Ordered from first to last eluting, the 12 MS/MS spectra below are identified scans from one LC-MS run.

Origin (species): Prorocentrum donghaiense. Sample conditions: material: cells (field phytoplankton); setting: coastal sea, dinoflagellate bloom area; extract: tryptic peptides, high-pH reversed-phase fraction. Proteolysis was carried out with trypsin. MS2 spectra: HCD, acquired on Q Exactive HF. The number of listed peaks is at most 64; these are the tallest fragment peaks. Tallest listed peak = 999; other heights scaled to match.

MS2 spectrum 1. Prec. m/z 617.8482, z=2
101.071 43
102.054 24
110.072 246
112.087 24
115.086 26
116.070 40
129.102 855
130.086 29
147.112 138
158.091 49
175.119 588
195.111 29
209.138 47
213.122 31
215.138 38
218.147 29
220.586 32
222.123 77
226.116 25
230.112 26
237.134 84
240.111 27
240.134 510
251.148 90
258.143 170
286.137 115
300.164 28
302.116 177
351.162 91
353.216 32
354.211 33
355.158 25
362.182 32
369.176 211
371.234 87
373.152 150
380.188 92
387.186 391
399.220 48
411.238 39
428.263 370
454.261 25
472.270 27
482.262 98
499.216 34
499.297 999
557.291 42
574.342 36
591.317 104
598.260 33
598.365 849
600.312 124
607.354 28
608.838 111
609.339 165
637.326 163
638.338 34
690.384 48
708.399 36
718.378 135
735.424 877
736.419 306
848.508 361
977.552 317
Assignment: EKELHVAGPVR, 99%
Elemental formula: C54H91N17O16
Calculated mass: 1233.6830 Da
Order not shown by the fragments: E1-K2, G8-V10
Fragment matches:
101.071 43 n/a
102.054 24 a1
110.072 246 imm. H
112.087 24 imm. R-NH3
115.086 26 n/a
116.070 40 n/a
129.102 855 n/a
130.086 29 n/a
147.112 138 n/a
158.091 49 y1-NH3
175.119 588 y1
195.111 29 n/a
209.138 47 internal HV-CO
213.122 31 n/a
215.138 38 n/a
218.147 29 n/a
220.586 32 n/a
222.123 77 n/a
226.116 25 internal AGP
230.112 26 n/a
237.134 84 internal HV
240.111 27 n/a
240.134 510 b2-H2O
251.148 90 internal LH
258.143 170 b2
286.137 115 n/a
300.164 28 n/a
302.116 177 n/a
351.162 91 n/a
353.216 32 n/a
354.211 33 y3-NH3
355.158 25 n/a
362.182 32 n/a
369.176 211 b3-H2O
371.234 87 n/a
373.152 150 n/a
380.188 92 n/a
387.186 391 b3
399.220 48 n/a
411.238 39 y4-NH3
428.263 370 y4
454.261 25 n/a
472.270 27 n/a
482.262 98 b4-H2O
499.216 34 n/a
499.297 999 y5
557.291 42 n/a
574.342 36 n/a
591.317 104 n/a
598.260 33 n/a
598.365 849 y6
600.312 124 n/a
607.354 28 n/a
608.838 111 parent-H2O++
609.339 165 parent-NH3++
637.326 163 b5
638.338 34 n/a
690.384 48 n/a
708.399 36 n/a
718.378 135 n/a
735.424 877 y7
736.419 306 n/a
848.508 361 y8
977.552 317 y9

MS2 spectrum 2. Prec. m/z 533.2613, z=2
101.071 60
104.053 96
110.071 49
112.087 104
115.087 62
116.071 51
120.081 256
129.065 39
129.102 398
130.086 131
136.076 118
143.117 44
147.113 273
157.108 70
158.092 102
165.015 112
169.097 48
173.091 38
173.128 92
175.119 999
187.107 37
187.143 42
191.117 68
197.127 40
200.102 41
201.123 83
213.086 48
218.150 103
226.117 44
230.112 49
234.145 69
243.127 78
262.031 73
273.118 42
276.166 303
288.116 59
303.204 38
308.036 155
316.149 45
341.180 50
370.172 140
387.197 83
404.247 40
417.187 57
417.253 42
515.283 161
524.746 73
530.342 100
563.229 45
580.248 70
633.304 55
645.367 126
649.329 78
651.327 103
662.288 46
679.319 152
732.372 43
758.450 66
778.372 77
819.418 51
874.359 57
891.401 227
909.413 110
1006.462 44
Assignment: RMEYVPDR, 95%
Elemental formula: C45H72N14O14S
Calculated mass: 1064.5073 Da
Order not shown by the fragments: P6-D7
Fragment matches:
101.071 60 n/a
104.053 96 imm. M
110.071 49 n/a
112.087 104 imm. R-NH3
115.087 62 n/a
116.071 51 n/a
120.081 256 n/a
129.065 39 n/a
129.102 398 n/a
130.086 131 n/a
136.076 118 imm. Y
143.117 44 n/a
147.113 273 n/a
157.108 70 y1-H2O
158.092 102 y1-NH3
165.015 112 n/a
169.097 48 n/a
173.091 38 n/a
173.128 92 n/a
175.119 999 y1
187.107 37 n/a
187.143 42 n/a
191.117 68 n/a
197.127 40 n/a
200.102 41 n/a
201.123 83 n/a
213.086 48 n/a
218.150 103 n/a
226.117 44 n/a
230.112 49 n/a
234.145 69 n/a
243.127 78 n/a
262.031 73 n/a
273.118 42 y2-NH3
276.166 303 n/a
288.116 59 n/a
303.204 38 n/a
308.036 155 n/a
316.149 45 n/a
341.180 50 n/a
370.172 140 y3-NH3
387.197 83 y3
404.247 40 n/a
417.187 57 b3
417.253 42 n/a
515.283 161 n/a
524.746 73 parent-NH3++
530.342 100 n/a
563.229 45 b4-NH3
580.248 70 b4
633.304 55 n/a
645.367 126 n/a
649.329 78 y5
651.327 103 a5
662.288 46 n/a
679.319 152 b5
732.372 43 n/a
758.450 66 n/a
778.372 77 y6
819.418 51 n/a
874.359 57 n/a
891.401 227 b7
909.413 110 y7
1006.462 44 n/a

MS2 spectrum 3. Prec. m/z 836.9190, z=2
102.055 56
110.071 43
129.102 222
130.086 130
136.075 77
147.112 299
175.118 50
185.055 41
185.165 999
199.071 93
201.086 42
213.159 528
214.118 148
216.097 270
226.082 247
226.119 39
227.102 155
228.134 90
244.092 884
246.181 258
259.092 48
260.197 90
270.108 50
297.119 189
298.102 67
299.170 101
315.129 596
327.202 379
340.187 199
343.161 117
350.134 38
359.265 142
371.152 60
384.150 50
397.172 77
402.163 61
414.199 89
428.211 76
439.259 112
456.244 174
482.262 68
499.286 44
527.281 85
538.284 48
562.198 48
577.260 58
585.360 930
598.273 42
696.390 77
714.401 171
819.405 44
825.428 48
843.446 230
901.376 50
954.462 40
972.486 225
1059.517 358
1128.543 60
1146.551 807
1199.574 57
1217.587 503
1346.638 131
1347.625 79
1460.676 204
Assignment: LVNEASSEEEPEIVK, 99%
Elemental formula: C71H117N17O29
Calculated mass: 1671.8203 Da
Order not shown by the fragments: L1-V2, P11-E12
Fragment matches:
102.055 56 imm. E
110.071 43 n/a
129.102 222 y1-H2O
130.086 130 y1-NH3
136.075 77 n/a
147.112 299 y1
175.118 50 n/a
185.055 41 n/a
185.165 999 a2
199.071 93 n/a
201.086 42 internal EA
213.159 528 b2
214.118 148 internal VN
216.097 270 internal NE-CO
226.082 247 internal NE-H2O
226.119 39 n/a
227.102 155 internal EP
228.134 90 n/a
244.092 884 internal NE
246.181 258 y2
259.092 48 internal EE
260.197 90 n/a
270.108 50 n/a
297.119 189 internal NEA-H2O
298.102 67 n/a
299.170 101 n/a
315.129 596 internal NEA
327.202 379 b3
340.187 199 internal PEI
343.161 117 internal VNE
350.134 38 n/a
359.265 142 y3
371.152 60 n/a
384.150 50 n/a
397.172 77 n/a
402.163 61 internal NEAS
414.199 89 internal VNEA
428.211 76 n/a
439.259 112 n/a
456.244 174 b4
482.262 68 n/a
499.286 44 a5
527.281 85 b5
538.284 48 n/a
562.198 48 n/a
577.260 58 n/a
585.360 930 y5
598.273 42 n/a
696.390 77 y6-H2O
714.401 171 y6
819.405 44 n/a
825.428 48 y7-H2O
843.446 230 y7
901.376 50 n/a
954.462 40 n/a
972.486 225 y8
1059.517 358 y9
1128.543 60 y10-H2O
1146.551 807 y10
1199.574 57 y11-H2O
1217.587 503 y11
1346.638 131 y12
1347.625 79 n/a
1460.676 204 y13

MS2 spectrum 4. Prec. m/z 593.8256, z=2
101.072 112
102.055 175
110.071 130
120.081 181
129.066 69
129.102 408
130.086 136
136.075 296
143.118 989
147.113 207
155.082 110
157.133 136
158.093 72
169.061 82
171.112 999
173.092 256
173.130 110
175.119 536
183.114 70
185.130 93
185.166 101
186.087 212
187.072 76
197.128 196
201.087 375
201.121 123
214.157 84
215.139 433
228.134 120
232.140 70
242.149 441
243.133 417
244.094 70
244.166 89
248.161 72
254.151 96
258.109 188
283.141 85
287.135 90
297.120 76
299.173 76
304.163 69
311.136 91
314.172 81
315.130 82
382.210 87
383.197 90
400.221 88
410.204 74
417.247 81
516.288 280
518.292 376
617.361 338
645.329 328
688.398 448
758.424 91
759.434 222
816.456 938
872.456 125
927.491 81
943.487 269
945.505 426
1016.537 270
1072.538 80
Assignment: GLAEGAAVTIER, 99%
Elemental formula: C50H87N15O18
Calculated mass: 1185.6354 Da
Order not shown by the fragments: G1-L2
Fragment matches:
101.072 112 internal GA-CO
102.055 175 imm. E
110.071 130 n/a
120.081 181 n/a
129.066 69 internal GA
129.102 408 n/a
130.086 136 n/a
136.075 296 n/a
143.118 989 a2
147.113 207 n/a
155.082 110 n/a
157.133 136 internal LA-CO
158.093 72 y1-NH3
169.061 82 internal EG-H2O
171.112 999 b2
173.092 256 internal AE-CO
173.130 110 internal VT-CO
175.119 536 y1
183.114 70 internal VT-H2O
185.130 93 internal LA
185.166 101 n/a
186.087 212 n/a
187.072 76 internal EG
197.128 196 internal TI-H2O
201.087 375 internal AE
201.121 123 internal VT
214.157 84 a3
215.139 433 internal TI
228.134 120 n/a
232.140 70 n/a
242.149 441 b3
243.133 417 internal IE
244.094 70 n/a
244.166 89 n/a
248.161 72 n/a
254.151 96 n/a
258.109 188 internal AEG
283.141 85 n/a
287.135 90 y2-NH3
297.120 76 n/a
299.173 76 internal GAAV
304.163 69 y2
311.136 91 n/a
314.172 81 internal LAE
315.130 82 n/a
382.210 87 n/a
383.197 90 n/a
400.221 88 y3-NH3
410.204 74 b5-H2O
417.247 81 y3
516.288 280 n/a
518.292 376 y4
617.361 338 y5
645.329 328 n/a
688.398 448 y6
758.424 91 n/a
759.434 222 y7
816.456 938 y8
872.456 125 n/a
927.491 81 y9-H2O
943.487 269 n/a
945.505 426 y9
1016.537 270 y10
1072.538 80 n/a

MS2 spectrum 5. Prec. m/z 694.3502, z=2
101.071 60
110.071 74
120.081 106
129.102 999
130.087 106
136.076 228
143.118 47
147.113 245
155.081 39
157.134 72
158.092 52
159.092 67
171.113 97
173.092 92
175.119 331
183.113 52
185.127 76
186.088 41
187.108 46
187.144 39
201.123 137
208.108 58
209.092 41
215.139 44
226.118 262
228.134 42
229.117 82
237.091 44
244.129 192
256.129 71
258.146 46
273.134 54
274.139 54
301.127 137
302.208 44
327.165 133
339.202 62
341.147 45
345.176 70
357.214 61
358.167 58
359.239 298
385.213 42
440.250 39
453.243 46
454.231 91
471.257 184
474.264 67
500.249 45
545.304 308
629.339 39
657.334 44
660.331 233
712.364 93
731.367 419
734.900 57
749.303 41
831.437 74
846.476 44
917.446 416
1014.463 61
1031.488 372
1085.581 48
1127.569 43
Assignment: LDKNWADADAIR, 99%
Elemental formula: C60H94N18O20
Calculated mass: 1386.6892 Da
Order not shown by the fragments: L1-D2, A10-I11
Fragment matches:
101.071 60 n/a
110.071 74 n/a
120.081 106 n/a
129.102 999 n/a
130.087 106 n/a
136.076 228 n/a
143.118 47 n/a
147.113 245 n/a
155.081 39 n/a
157.134 72 internal AI-CO
158.092 52 y1-NH3
159.092 67 imm. W
171.113 97 n/a
173.092 92 n/a
175.119 331 y1
183.113 52 n/a
185.127 76 internal AI
186.088 41 n/a
187.108 46 n/a
187.144 39 n/a
201.123 137 a2
208.108 58 n/a
209.092 41 n/a
215.139 44 n/a
226.118 262 n/a
228.134 42 n/a
229.117 82 b2
237.091 44 n/a
244.129 192 internal DK
256.129 71 n/a
258.146 46 n/a
273.134 54 internal NW-CO
274.139 54 n/a
301.127 137 internal NW
302.208 44 n/a
327.165 133 n/a
339.202 62 b3-H2O
341.147 45 n/a
345.176 70 n/a
357.214 61 b3
358.167 58 n/a
359.239 298 y3
385.213 42 n/a
440.250 39 n/a
453.243 46 b4-H2O
454.231 91 b4-NH3
471.257 184 b4
474.264 67 y4
500.249 45 n/a
545.304 308 y5
629.339 39 a5
657.334 44 b5
660.331 233 y6
712.364 93 n/a
731.367 419 y7
734.900 57 n/a
749.303 41 n/a
831.437 74 n/a
846.476 44 n/a
917.446 416 y8
1014.463 61 y9-NH3
1031.488 372 y9
1085.581 48 n/a
1127.569 43 n/a

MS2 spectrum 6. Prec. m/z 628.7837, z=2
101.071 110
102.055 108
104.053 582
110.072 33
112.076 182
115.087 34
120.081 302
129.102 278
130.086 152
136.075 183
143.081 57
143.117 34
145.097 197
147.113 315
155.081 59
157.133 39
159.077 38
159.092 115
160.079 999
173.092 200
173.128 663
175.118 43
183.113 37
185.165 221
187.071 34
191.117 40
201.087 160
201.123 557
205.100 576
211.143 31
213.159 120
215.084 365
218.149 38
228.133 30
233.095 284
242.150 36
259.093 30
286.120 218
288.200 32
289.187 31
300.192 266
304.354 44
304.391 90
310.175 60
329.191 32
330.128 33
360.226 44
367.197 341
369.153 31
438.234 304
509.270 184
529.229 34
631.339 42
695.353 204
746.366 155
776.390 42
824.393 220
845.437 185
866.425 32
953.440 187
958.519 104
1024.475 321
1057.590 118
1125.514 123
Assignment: MTAEEWAAGYK, 99%
Elemental formula: C56H81N13O18S
Calculated mass: 1255.5543 Da
Order not shown by the fragments: none
Fragment matches:
101.071 110 n/a
102.055 108 imm. E
104.053 582 imm. M
110.072 33 n/a
112.076 182 n/a
115.087 34 internal AA-CO
120.081 302 n/a
129.102 278 y1-H2O
130.086 152 y1-NH3
136.075 183 imm. Y
143.081 57 internal AA
143.117 34 n/a
145.097 197 internal TA-CO
147.113 315 y1
155.081 59 internal TA-H2O
157.133 39 n/a
159.077 38 n/a
159.092 115 imm. W
160.079 999 n/a
173.092 200 internal TA
173.128 663 n/a
175.118 43 n/a
183.113 37 n/a
185.165 221 n/a
187.071 34 n/a
191.117 40 n/a
201.087 160 internal AE
201.123 557 n/a
205.100 576 a2
211.143 31 n/a
213.159 120 n/a
215.084 365 b2-H2O
218.149 38 n/a
228.133 30 n/a
233.095 284 b2
242.150 36 n/a
259.093 30 internal EE
286.120 218 b3-H2O
288.200 32 n/a
289.187 31 n/a
300.192 266 n/a
304.354 44 n/a
304.391 90 n/a
310.175 60 y2
329.191 32 n/a
330.128 33 internal AEE
360.226 44 n/a
367.197 341 y3
369.153 31 n/a
438.234 304 y4
509.270 184 y5
529.229 34 n/a
631.339 42 n/a
695.353 204 y6
746.366 155 n/a
776.390 42 n/a
824.393 220 y7
845.437 185 n/a
866.425 32 n/a
953.440 187 y8
958.519 104 n/a
1024.475 321 y9
1057.590 118 n/a
1125.514 123 y10

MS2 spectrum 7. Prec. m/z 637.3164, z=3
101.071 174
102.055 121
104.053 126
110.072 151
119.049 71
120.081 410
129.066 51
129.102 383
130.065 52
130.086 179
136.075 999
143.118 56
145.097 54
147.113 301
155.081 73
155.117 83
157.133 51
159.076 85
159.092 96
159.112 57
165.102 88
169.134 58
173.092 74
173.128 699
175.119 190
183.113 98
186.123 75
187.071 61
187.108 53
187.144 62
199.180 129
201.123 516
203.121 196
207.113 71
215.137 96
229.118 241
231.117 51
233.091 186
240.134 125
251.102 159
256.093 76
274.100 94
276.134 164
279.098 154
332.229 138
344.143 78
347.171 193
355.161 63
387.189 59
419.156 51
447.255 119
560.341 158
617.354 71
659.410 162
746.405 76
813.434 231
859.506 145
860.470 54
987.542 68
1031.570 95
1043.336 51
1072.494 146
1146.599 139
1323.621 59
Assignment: YDGTVEVDGDSLVIDGKK, 90%
Elemental formula: C82H132N20O32
Calculated mass: 1908.9317 Da
Order not shown by the fragments: Y1-D2, G3-V7, G9-L12, G16-K17
Fragment matches:
101.071 174 n/a
102.055 121 imm. E
104.053 126 n/a
110.072 151 n/a
119.049 71 n/a
120.081 410 n/a
129.066 51 n/a
129.102 383 y1-H2O
130.065 52 n/a
130.086 179 y1-NH3
136.075 999 imm. Y
143.118 56 n/a
145.097 54 n/a
147.113 301 y1
155.081 73 n/a
155.117 83 n/a
157.133 51 n/a
159.076 85 n/a
159.092 96 n/a
159.112 57 n/a
165.102 88 n/a
169.134 58 n/a
173.092 74 n/a
173.128 699 n/a
175.119 190 n/a
183.113 98 n/a
186.123 75 n/a
187.071 61 n/a
187.108 53 n/a
187.144 62 n/a
199.180 129 n/a
201.123 516 n/a
203.121 196 n/a
207.113 71 n/a
215.137 96 n/a
229.118 241 n/a
231.117 51 n/a
233.091 186 n/a
240.134 125 n/a
251.102 159 a2
256.093 76 n/a
274.100 94 n/a
276.134 164 n/a
279.098 154 b2
332.229 138 y3
344.143 78 internal EVD
347.171 193 n/a
355.161 63 n/a
387.189 59 internal GTVE
419.156 51 b4-H2O
447.255 119 y4
560.341 158 y5
617.354 71 n/a
659.410 162 y6
746.405 76 n/a
813.434 231 n/a
859.506 145 n/a
860.470 54 n/a
987.542 68 n/a
1031.570 95 y10
1043.336 51 n/a
1072.494 146 n/a
1146.599 139 y11
1323.621 59 n/a

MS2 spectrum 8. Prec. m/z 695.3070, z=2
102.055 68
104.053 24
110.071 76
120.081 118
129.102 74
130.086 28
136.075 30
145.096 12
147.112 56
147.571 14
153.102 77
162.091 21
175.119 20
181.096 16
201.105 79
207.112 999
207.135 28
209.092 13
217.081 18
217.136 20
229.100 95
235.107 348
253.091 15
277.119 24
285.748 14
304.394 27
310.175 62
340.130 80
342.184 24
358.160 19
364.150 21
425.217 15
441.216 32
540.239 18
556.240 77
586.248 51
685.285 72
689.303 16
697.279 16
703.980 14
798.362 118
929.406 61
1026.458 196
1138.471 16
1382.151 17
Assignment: AFEPM(ox)LEDMYK, 90%; or AFEP(ox)MLEDMYK, 5%
Positional isomers that this scan does not fully resolve.
Elemental formula: C62H92N12O20S2
Calculated mass: 1388.5992 Da
Order not shown by the fragments: A1-F2, E3-M5
Fragment matches under the best match:
102.055 68 imm. E
104.053 24 imm. M
110.071 76 n/a
120.081 118 imm. F
129.102 74 y1-H2O
130.086 28 y1-NH3
136.075 30 imm. Y
145.096 12 n/a
147.112 56 y1
147.571 14 n/a
153.102 77 n/a
162.091 21 n/a
175.119 20 n/a
181.096 16 n/a
201.105 79 b2-H2O
207.112 999 n/a
207.135 28 n/a
209.092 13 n/a
217.081 18 n/a
217.136 20 n/a
229.100 95 n/a
235.107 348 n/a
253.091 15 n/a
277.119 24 n/a
285.748 14 n/a
304.394 27 n/a
310.175 62 y2
340.130 80 n/a
342.184 24 n/a
358.160 19 internal LED
364.150 21 n/a
425.217 15 n/a
441.216 32 y3
540.239 18 n/a
556.240 77 y4
586.248 51 y9++
685.285 72 y5
689.303 16 n/a
697.279 16 n/a
703.980 14 n/a
798.362 118 y6
929.406 61 n/a
1026.458 196 n/a
1138.471 16 n/a
1382.151 17 n/a

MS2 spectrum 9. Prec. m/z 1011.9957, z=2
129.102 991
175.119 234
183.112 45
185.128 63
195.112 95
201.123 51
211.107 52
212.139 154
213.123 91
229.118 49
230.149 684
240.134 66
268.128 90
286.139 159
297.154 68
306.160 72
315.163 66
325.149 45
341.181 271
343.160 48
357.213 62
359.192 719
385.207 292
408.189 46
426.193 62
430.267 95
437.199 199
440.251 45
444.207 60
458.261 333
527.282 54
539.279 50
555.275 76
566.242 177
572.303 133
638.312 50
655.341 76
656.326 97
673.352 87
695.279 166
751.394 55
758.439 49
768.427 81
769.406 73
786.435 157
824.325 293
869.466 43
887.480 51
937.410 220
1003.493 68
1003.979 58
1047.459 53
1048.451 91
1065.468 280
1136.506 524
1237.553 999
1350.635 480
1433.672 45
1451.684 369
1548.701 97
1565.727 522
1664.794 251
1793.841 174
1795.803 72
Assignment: TKEVNTLTAQIEEEMMR, 99%
Elemental formula: C83H143N23O31S2
Calculated mass: 2021.9762 Da
Order not shown by the fragments: T1-K2
Fragment matches:
129.102 991 n/a
175.119 234 y1
183.112 45 n/a
185.128 63 n/a
195.112 95 n/a
201.123 51 internal EV-CO
211.107 52 internal EV-H2O
212.139 154 b2-H2O
213.123 91 b2-NH3
229.118 49 internal EV
230.149 684 b2
240.134 66 n/a
268.128 90 n/a
286.139 159 n/a
297.154 68 internal VNT-H2O
306.160 72 y2
315.163 66 internal VNT
325.149 45 internal EVN-H2O
341.181 271 b3-H2O
343.160 48 internal EVN
357.213 62 internal KEV
359.192 719 b3
385.207 292 n/a
408.189 46 n/a
426.193 62 n/a
430.267 95 a4
437.199 199 y3
440.251 45 b4-H2O
444.207 60 internal EVNT
458.261 333 b4
527.282 54 n/a
539.279 50 n/a
555.275 76 b5-NH3
566.242 177 y4
572.303 133 b5
638.312 50 n/a
655.341 76 b6-H2O
656.326 97 b6-NH3
673.352 87 b6
695.279 166 y5
751.394 55 n/a
758.439 49 a7
768.427 81 b7-H2O
769.406 73 b7-NH3
786.435 157 b7
824.325 293 y6
869.466 43 b8-H2O
887.480 51 b8
937.410 220 y7
1003.493 68 n/a
1003.979 58 n/a
1047.459 53 y8-H2O
1048.451 91 y8-NH3
1065.468 280 y8
1136.506 524 y9
1237.553 999 y10
1350.635 480 y11
1433.672 45 y12-H2O
1451.684 369 y12
1548.701 97 y13-NH3
1565.727 522 y13
1664.794 251 y14
1793.841 174 y15
1795.803 72 n/a

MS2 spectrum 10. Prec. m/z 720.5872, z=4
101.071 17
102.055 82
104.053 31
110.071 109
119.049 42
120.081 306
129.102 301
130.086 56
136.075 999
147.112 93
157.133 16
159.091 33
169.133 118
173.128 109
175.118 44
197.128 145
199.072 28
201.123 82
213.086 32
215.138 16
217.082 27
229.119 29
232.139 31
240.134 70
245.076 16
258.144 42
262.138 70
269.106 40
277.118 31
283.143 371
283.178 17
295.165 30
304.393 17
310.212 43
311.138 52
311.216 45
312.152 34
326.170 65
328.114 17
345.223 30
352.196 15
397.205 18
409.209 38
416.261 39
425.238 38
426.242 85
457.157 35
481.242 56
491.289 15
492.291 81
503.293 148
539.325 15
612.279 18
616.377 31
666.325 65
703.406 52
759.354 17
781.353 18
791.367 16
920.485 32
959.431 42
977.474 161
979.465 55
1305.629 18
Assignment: YFETLHMPDDEPVAEKPVDWAFDK, 90%
Elemental formula: C133H187N29O41S
Calculated mass: 2878.3160 Da
Order not shown by the fragments: Y1-F2, E3-H6, P8-V13, A14-K16, P17-V18, W20-A21
Fragment matches:
101.071 17 n/a
102.055 82 imm. E
104.053 31 imm. M
110.071 109 imm. H
119.049 42 n/a
120.081 306 imm. F
129.102 301 y1-H2O
130.086 56 y1-NH3
136.075 999 imm. Y
147.112 93 y1
157.133 16 n/a
159.091 33 imm. W
169.133 118 internal PV-CO
173.128 109 n/a
175.118 44 n/a
197.128 145 internal PV
199.072 28 n/a
201.123 82 n/a
213.086 32 internal PD
215.138 16 internal TL
217.082 27 internal DE-CO
229.119 29 n/a
232.139 31 n/a
240.134 70 internal EK-H2O
245.076 16 internal DE
258.144 42 internal EK
262.138 70 y2
269.106 40 internal HM
277.118 31 internal FE
283.143 371 a2
283.178 17 n/a
295.165 30 n/a
304.393 17 n/a
310.212 43 n/a
311.138 52 b2
311.216 45 n/a
312.152 34 internal PVD
326.170 65 internal EPV
328.114 17 internal PDD
345.223 30 n/a
352.196 15 internal TLH
397.205 18 internal EPVA
409.209 38 y3
416.261 39 n/a
425.238 38 n/a
426.242 85 n/a
457.157 35 internal PDDE
481.242 56 internal ETLH
491.289 15 n/a
492.291 81 n/a
503.293 148 n/a
539.325 15 n/a
612.279 18 n/a
616.377 31 n/a
666.325 65 y5
703.406 52 n/a
759.354 17 n/a
781.353 18 y6
791.367 16 b6
920.485 32 n/a
959.431 42 n/a
977.474 161 y8
979.465 55 y17++
1305.629 18 y11

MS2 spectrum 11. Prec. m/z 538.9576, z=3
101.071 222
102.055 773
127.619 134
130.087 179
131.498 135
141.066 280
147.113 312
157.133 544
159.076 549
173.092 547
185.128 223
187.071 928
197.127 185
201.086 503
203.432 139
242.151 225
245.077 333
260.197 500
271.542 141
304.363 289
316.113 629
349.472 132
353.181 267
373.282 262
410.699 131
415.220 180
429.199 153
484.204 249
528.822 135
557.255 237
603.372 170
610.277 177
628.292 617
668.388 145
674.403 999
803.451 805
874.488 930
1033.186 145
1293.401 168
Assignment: ADELQAIAEATEILK, 99%
Elemental formula: C70H119N17O26
Calculated mass: 1613.8512 Da
Order not shown by the fragments: A1-D2, T11-E12
Fragment matches:
101.071 222 imm. Q
102.055 773 imm. E
127.619 134 n/a
130.087 179 y1-NH3
131.498 135 n/a
141.066 280 n/a
147.113 312 y1
157.133 544 internal AI-CO
159.076 549 a2
173.092 547 internal AT
185.128 223 internal AI
187.071 928 b2
197.127 185 n/a
201.086 503 internal AE
203.432 139 n/a
242.151 225 internal LQ
245.077 333 internal DE
260.197 500 y2
271.542 141 n/a
304.363 289 n/a
316.113 629 b3
349.472 132 n/a
353.181 267 n/a
373.282 262 y3
410.699 131 n/a
415.220 180 internal ATEI
429.199 153 b4
484.204 249 n/a
528.822 135 n/a
557.255 237 b5
603.372 170 y5
610.277 177 b6-H2O
628.292 617 b6
668.388 145 n/a
674.403 999 y6
803.451 805 y7
874.488 930 y8
1033.186 145 n/a
1293.401 168 n/a

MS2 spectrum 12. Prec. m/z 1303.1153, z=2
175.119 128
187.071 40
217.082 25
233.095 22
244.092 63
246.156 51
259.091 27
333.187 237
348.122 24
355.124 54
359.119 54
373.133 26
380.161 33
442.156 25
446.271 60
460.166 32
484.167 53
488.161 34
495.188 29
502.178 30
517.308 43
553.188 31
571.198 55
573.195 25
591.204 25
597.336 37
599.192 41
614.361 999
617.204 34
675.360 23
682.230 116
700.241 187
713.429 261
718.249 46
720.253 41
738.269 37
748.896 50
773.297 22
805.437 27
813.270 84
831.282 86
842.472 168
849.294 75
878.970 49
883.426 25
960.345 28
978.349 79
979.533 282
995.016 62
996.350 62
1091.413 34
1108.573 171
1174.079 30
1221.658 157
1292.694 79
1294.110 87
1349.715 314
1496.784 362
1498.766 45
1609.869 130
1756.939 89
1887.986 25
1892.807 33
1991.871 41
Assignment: EEGGEDTMFIFGALEHEVPAISAR, 99%
Elemental formula: C114H173N29O39S
Calculated mass: 2604.2166 Da
Order not shown by the fragments: none
Fragment matches:
175.119 128 y1
187.071 40 internal EG
217.082 25 internal DT
233.095 22 internal TM
244.092 63 internal EGG
246.156 51 y2
259.091 27 b2
333.187 237 y3
348.122 24 internal DTM
355.124 54 b4-H2O
359.119 54 internal GGED
373.133 26 b4
380.161 33 internal TMF
442.156 25 n/a
446.271 60 y4
460.166 32 n/a
484.167 53 b5-H2O
488.161 34 n/a
495.188 29 internal DTMF
502.178 30 b5
517.308 43 y5
553.188 31 n/a
571.198 55 n/a
573.195 25 n/a
591.204 25 n/a
597.336 37 y6-NH3
599.192 41 b6-H2O
614.361 999 y6
617.204 34 b6
675.360 23 y13++
682.230 116 n/a
700.241 187 b7-H2O
713.429 261 y7
718.249 46 b7
720.253 41 n/a
738.269 37 n/a
748.896 50 y14++
773.297 22 n/a
805.437 27 y15++
813.270 84 n/a
831.282 86 b8-H2O
842.472 168 y8
849.294 75 b8
878.970 49 y16++
883.426 25 n/a
960.345 28 n/a
978.349 79 b9-H2O
979.533 282 y9
995.016 62 y18++
996.350 62 n/a
1091.413 34 n/a
1108.573 171 y10
1174.079 30 y22++
1221.658 157 y11
1292.694 79 y12
1294.110 87 parent-H2O++
1349.715 314 y13
1496.784 362 y14
1498.766 45 n/a
1609.869 130 y15
1756.939 89 y16
1887.986 25 y17
1892.807 33 b17
1991.871 41 b18